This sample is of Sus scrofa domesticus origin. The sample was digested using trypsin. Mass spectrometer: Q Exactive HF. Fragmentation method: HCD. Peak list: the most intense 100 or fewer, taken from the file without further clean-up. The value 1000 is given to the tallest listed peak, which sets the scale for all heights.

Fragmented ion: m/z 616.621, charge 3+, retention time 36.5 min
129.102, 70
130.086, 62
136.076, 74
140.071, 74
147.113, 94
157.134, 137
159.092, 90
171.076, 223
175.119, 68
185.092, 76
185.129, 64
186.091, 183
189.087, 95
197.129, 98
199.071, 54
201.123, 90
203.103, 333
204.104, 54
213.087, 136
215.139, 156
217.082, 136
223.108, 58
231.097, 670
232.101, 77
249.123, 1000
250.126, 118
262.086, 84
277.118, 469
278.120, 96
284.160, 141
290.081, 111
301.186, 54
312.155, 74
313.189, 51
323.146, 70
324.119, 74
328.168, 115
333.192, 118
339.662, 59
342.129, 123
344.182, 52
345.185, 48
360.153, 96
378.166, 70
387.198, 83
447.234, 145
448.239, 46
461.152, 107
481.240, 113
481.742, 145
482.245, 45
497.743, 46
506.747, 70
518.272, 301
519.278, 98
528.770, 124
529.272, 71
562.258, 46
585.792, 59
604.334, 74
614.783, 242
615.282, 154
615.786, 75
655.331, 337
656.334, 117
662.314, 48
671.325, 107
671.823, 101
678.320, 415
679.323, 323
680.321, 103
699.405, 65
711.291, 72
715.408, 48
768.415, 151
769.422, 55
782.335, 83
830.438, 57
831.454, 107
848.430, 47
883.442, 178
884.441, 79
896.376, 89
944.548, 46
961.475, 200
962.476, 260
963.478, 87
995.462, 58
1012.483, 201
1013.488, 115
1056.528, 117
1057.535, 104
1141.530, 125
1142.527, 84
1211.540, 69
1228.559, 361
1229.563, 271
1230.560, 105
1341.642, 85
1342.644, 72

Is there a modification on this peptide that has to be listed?
No modification to report.

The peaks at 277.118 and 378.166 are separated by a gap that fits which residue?
For a gap of 101.048, the match is threonine (T), with residue mass 101.048.

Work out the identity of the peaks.
y1-H2O (129.102), y1-NH3 (130.086), y1 (147.113), immonium W (159.092), int. SE-CO (189.087), int. SE-H2O (199.071), int. IS (201.123), int. ET-CO (203.103), int. ET-CO 13C (204.104), int. ET-H2O (213.087), int. SE (217.082), int. ET (231.097), int. ET 13C (232.101), a2 (249.123), a2 13C (250.126), b2 (277.118), b2 13C (278.120), int. HAN (323.146), y5++ (328.168), y2 (333.192), int. TEI (344.182), b3-H2O (360.153), b3 (378.166), y3 (447.234), y3 13C (448.239), int. SEED (461.152), y8-H2O++ (497.743), y8++ (506.747), y4 (518.272), y4 13C (519.278), y9-H2O++ (562.258), y10++ (614.783), y10++ 13C (615.282), y10++ 13C2 (615.786), y5 (655.331), y5 13C (656.334), y11-H2O++ (662.314), y11++ (671.325), y11++ 13C (671.823), y6 (768.415), y6 13C (769.422), y7 (883.442), y7 13C (884.441), y8-NH3 (995.462), y8 (1012.483), y8 13C (1013.488), y9 (1141.530), y9 13C (1142.527), y10-NH3 (1211.540), y10 (1228.559), y10 13C (1229.563), y10 13C2 (1230.560), y11 (1341.642), y11 13C (1342.644)

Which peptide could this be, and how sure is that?
FETEISEEDIHANWK
Assignment confidence: 99%
Likely interfering peptide: AIQISYNPEDLSKPDR [z=3] - y1 (175.119), b2 (185.129), b3 (313.189), y3 (387.198), y6 (715.408), y7 (830.438), y9 (1056.528)